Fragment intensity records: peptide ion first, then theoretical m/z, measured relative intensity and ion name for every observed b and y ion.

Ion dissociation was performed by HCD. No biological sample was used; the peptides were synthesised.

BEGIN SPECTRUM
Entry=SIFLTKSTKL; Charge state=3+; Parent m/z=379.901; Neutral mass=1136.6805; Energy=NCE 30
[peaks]
132.102 : 24 "y1" | 201.123 : 82 "b2" | 260.197 : 26 "y2" |
288.689 : 4 "y5^2" | 339.213 : 22 "y6^2" | 348.192 : 4 "b3" |
361.245 : 11 "y3" | 395.755 : 26 "y7^2" | 448.277 : 35 "y4" |
461.276 : 4 "b4" | 469.289 : 46 "y8^2" | 525.832 : 2 "y9^2" |
576.372 : 26 "y5" | 677.419 : 100 "y6" | 790.503 : 28 "y7" |
937.572 : 4 "y8"
END SPECTRUM

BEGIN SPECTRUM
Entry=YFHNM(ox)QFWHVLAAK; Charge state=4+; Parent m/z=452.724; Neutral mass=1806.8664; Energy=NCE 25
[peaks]
147.113 : 11 "y1" | 218.150 : 7 "y2" | 251.173 : 2 "y5^2" |
281.624 : 2 "b4^2" | 289.187 : 10 "y3" | 311.139 : 1 "b2" |
319.703 : 9 "y6^2" | 355.142 : 5 "b5^2" | 402.271 : 19 "y4" |
412.742 : 16 "y7^2" | 419.171 : 4 "b6^2" | 436.519 : 5 "b9^3" |
448.198 : 7 "b3" | 454.233 : 1 "y11^3" | 469.541 : 3 "b10^3" |
486.277 : 16 "y8^2" | 499.919 : 26 "y12^3" | 501.340 : 15 "y5" |
548.942 : 100 "y13^3" | 550.306 : 4 "y9^2" | 562.241 : 2 "b4" |
623.824 : 4 "y10^2" | 638.398 : 14 "y6" | 654.274 : 11 "b9^2" |
680.845 : 13 "y11^2" | 703.809 : 5 "b10^2" | 709.276 : 3 "b5" |
760.351 : 4 "b11^2" | 795.869 : 5 "b12^2" | 824.478 : 5 "y7" |
837.335 : 1 "b6" | 984.403 : 1 "b7"
END SPECTRUM

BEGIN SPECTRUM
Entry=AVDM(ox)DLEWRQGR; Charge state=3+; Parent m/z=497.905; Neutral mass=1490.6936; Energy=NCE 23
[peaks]
171.113 : 10 "b2" | 286.140 : 2 "b3" | 351.693 : 3 "y5^2" |
472.757 : 3 "y7^2" | 530.270 : 5 "y8^2" | 603.788 : 8 "y9^2" |
661.301 : 100 "y10^2" | 710.836 : 4 "y11^2"
END SPECTRUM

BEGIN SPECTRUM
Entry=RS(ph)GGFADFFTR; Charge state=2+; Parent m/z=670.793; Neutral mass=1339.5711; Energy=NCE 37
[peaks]
175.119 : 56 "y1" | 276.167 : 7 "y2" | 324.107 : 11 "b2" |
423.235 : 5 "y3" | 570.303 : 100 "y4" | 685.330 : 8 "y5" |
756.367 : 8 "y6" | 771.282 : 14 "b7" | 903.436 : 4 "y7" |
918.351 : 5 "b8" | 960.457 : 6 "y8" | 1017.479 : 25 "y9"
END SPECTRUM

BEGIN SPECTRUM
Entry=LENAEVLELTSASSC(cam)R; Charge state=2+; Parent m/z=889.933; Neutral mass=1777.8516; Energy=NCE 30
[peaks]
175.119 : 6 "y1" | 243.134 : 17 "b2" | 335.150 : 4 "y2" |
357.177 : 20 "b3" | 422.182 : 7 "y3" | 428.214 : 13 "b4" |
509.214 : 20 "y4" | 557.257 : 19 "b5" | 580.251 : 16 "y5" |
656.325 : 17 "b6" | 667.283 : 38 "y6" | 768.331 : 59 "y7" |
769.409 : 7 "b7" | 881.415 : 62 "y8" | 898.452 : 6 "b8" |
1010.457 : 71 "y9" | 1123.541 : 100 "y10" | 1222.610 : 50 "y11" |
1351.652 : 29 "y12" | 1422.689 : 10 "y13" | 1536.732 : 6 "y14"
END SPECTRUM

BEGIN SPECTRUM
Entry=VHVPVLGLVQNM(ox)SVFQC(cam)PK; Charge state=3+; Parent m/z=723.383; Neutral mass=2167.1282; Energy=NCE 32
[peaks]
147.113 : 14 "y1" | 237.135 : 81 "b2" | 244.166 : 39 "y2" |
336.203 : 100 "b3" | 351.719 : 6 "b7^2" | 404.196 : 44 "y3" |
408.261 : 7 "b8^2" | 457.795 : 3 "b9^2" | 506.733 : 2 "y8^2" |
532.255 : 18 "y4" | 532.324 : 10 "b5" | 563.755 : 2 "y9^2" |
627.784 : 6 "y10^2" | 645.408 : 15 "b6" | 652.363 : 4 "b12^2" |
679.323 : 74 "y5" | 702.430 : 55 "b7" | 778.392 : 29 "y6" |
815.514 : 73 "b8" | 865.424 : 58 "y7" | 914.582 : 28 "b9" |
1012.459 : 12 "y8" | 1042.641 : 8 "b10" | 1126.502 : 22 "y9" |
1254.561 : 13 "y10"
END SPECTRUM

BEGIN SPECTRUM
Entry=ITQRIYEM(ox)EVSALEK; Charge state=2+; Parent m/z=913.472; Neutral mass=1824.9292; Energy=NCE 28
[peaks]
147.113 : 68 "y1" | 215.139 : 9 "b2" | 276.155 : 72 "y2" |
389.239 : 47 "y3" | 460.277 : 37 "y4" | 526.266 : 11 "b8^2" |
547.309 : 43 "y5" | 590.787 : 46 "b9^2" | 640.321 : 45 "b10^2" |
646.377 : 20 "y6" | 683.837 : 26 "b11^2" | 719.356 : 12 "b12^2" |
775.446 : 16 "b6" | 775.898 : 9 "b13^2" | 806.406 : 9 "y13^2" |
840.419 : 24 "b14^2" | 904.489 : 100 "b7" | 922.455 : 18 "y8" |
1051.524 : 20 "b8" | 1180.567 : 34 "b9" | 1279.635 : 48 "b10" |
1366.667 : 20 "b11" | 1437.704 : 53 "b12" | 1550.788 : 36 "b13" |
1679.831 : 52 "b14"
END SPECTRUM

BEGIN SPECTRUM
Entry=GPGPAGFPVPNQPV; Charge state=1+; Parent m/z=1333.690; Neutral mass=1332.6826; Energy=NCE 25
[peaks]
343.198 : 2 "y3" | 380.193 : 2 "b5" | 437.214 : 3 "b6" |
554.293 : 34 "y5" | 584.283 : 11 "b7" | 653.362 : 1 "y6" |
681.336 : 3 "b8" | 750.414 : 58 "y7" | 780.404 : 100 "b9" |
877.457 : 2 "b10" | 897.483 : 8 "y8" | 954.504 : 11 "y9" |
991.500 : 9 "b11" | 1119.558 : 35 "b12" | 1122.594 : 7 "y11" |
1179.616 : 20 "y12" | 1216.611 : 1 "b13" | 1276.668 : 2 "y13"
END SPECTRUM

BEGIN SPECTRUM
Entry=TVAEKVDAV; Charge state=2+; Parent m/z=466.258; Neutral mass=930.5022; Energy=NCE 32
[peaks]
118.086 : 15 "y1" | 189.123 : 7 "y2" | 201.123 : 70 "b2" |
272.160 : 5 "b3" | 304.150 : 1 "y3" | 531.314 : 27 "y5" |
628.366 : 4 "b6" | 660.356 : 17 "y6" | 731.393 : 100 "y7" |
743.393 : 4 "b7" | 814.430 : 3 "b8" | 830.462 : 3 "y8"
END SPECTRUM

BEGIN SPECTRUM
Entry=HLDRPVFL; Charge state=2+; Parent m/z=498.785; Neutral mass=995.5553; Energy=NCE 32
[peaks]
132.102 : 5 "y1" | 251.150 : 32 "b2" | 261.643 : 2 "b4^2" |
279.170 : 11 "y2" | 310.169 : 4 "b5^2" | 359.703 : 25 "b6^2" |
366.177 : 3 "b3" | 433.238 : 21 "b7^2" | 475.292 : 4 "y4" |
522.278 : 5 "b4" | 631.393 : 17 "y5" | 718.399 : 16 "b6" |
746.420 : 87 "y6" | 859.504 : 100 "y7" | 865.468 : 8 "b7"
END SPECTRUM

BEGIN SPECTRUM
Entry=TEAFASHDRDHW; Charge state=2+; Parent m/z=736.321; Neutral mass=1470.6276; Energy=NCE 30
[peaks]
205.097 : 9 "y1" | 231.098 : 90 "b2" | 302.135 : 98 "b3" |
342.156 : 33 "y2" | 433.189 : 4 "y6^2" | 449.203 : 17 "b4" |
457.183 : 6 "y3" | 476.705 : 13 "y7^2" | 512.223 : 22 "y8^2" |
520.240 : 7 "b5" | 565.747 : 17 "b10^2" | 585.757 : 44 "y9^2" |
607.272 : 3 "b6" | 613.284 : 32 "y4" | 621.276 : 100 "y10^2" |
634.276 : 99 "b11^2" | 685.797 : 14 "y11^2" | 728.311 : 36 "y5" |
744.331 : 4 "b7" | 859.358 : 11 "b8" | 865.370 : 33 "y6" |
952.402 : 60 "y7" | 1015.459 : 4 "b9" | 1023.439 : 53 "y8" |
1130.486 : 28 "b10" | 1170.508 : 22 "y9" | 1241.545 : 23 "y10" |
1267.545 : 7 "b11"
END SPECTRUM